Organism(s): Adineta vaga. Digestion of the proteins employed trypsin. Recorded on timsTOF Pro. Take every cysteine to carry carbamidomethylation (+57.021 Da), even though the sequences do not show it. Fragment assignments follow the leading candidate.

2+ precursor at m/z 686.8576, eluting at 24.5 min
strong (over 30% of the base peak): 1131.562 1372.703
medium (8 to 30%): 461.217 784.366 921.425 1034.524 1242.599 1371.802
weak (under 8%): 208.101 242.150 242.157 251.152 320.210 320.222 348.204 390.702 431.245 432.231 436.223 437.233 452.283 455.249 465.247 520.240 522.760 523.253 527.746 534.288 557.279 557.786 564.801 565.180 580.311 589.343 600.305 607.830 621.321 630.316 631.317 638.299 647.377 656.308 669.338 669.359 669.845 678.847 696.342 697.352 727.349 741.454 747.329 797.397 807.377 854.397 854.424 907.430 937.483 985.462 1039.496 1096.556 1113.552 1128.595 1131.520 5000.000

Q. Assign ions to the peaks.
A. b2 at 242.150 | internal-LH at 251.152 | internal-PLH at 348.204 | y4 at 436.223 | b4 at 452.283 | y9^2 at 461.217 | y11-H2O^2 at 557.279 | b5 at 589.343 | y12^2 at 630.316 | y6-H2O at 638.299 | y6 at 656.308 | y7 at 727.349 | y8 at 784.366 | y9 at 921.425 | b9 at 937.483 | y11-H2O at 1113.552 | y11 at 1131.562 | y12-NH3 at 1242.599 | precursor at 1372.703

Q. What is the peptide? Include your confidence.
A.
  LQPLHGAGYTGMK | 0.99